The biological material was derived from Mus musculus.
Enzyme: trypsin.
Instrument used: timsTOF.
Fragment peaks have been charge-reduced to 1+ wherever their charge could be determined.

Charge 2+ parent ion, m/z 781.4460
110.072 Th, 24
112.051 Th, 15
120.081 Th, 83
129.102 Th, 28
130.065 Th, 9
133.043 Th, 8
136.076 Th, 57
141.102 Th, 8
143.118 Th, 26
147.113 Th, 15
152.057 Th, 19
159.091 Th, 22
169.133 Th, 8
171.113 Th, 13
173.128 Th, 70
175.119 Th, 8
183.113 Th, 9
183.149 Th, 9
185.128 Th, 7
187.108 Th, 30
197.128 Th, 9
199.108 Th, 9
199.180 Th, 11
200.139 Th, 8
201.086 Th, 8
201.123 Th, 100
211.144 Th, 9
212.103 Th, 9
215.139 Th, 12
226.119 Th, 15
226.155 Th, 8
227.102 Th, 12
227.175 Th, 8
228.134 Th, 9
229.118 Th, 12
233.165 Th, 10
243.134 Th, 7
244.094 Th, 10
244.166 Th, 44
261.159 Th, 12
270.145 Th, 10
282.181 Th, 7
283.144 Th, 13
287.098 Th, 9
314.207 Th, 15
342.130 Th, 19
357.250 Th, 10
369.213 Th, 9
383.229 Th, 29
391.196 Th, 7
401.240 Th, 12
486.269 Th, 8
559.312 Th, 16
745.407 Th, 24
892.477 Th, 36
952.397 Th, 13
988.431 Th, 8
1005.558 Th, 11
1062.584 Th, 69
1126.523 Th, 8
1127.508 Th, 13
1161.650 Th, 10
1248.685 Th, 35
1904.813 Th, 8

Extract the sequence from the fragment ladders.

For the precursor at m/z 781.4460 in charge state 2+, the neutral mass is 1560.877 Da.

y ions: C-terminus first, starting mass water plus a proton (19.018):
y1 147.113: +128.095 = K
y2 244.166: +97.053 = P
y3 357.250: +113.084 = L/I
y5 559.312: +202.062 = a gap that fits A + M, or D + S (order open)
y 745.407: +186.095 = a gap that fits W, or S + V (order open)
y 892.477: +147.070 = F
y 1005.558: +113.081 = L/I
y 1062.584: +57.026 = G
y 1161.650: +99.066 = V
y 1248.685: +87.035 = S
From the last y ion up to MH+: 313.20 = a stretch of undetermined residues

b series, read from the N-terminus, beginning at a proton (1.007):
b2 201.123: +200.116 = a gap that fits L/I + S, or T + V (order open)
b3 314.207: +113.084 = L/I
b4 401.240: +87.033 = S

Partial sequence: (200.116 Da)LSVGLF(186.095 Da)(202.062 Da)LPK. L = Leu or Ile.

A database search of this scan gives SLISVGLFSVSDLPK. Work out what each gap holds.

Gap 200.116 -> SL (200.116)
Gap 186.095 -> SV (186.100)
Gap 202.062 -> SD (202.059)
Whole peptide: calculated 1560.876 Da, measured 1560.877.

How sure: 0.99
Fragment ions: 120.081 (imm(F)); 129.102 (y1-H2O); 143.118 (internal-GL-CO); 147.113 (y1); 171.113 (internal-GL); 173.128 (a2); 183.113 (b2-H2O); 183.149 (internal-LP-CO); 187.108 (internal-SV); 199.180 (internal-LI-CO); 201.123 (b2); 211.144 (internal-LP); 226.155 (y2-H2O); 227.175 (internal-LI); 229.118 (internal-DL); 233.165 (internal-LF-CO); 244.166 (y2); 261.159 (internal-LF); 314.207 (b3); 357.250 (y3); 383.229 (b4-H2O); 401.240 (b4); 559.312 (y5); 745.407 (y7); 892.477 (y8); 1005.558 (y9); 1062.584 (y10); 1161.650 (y11); 1248.685 (y12)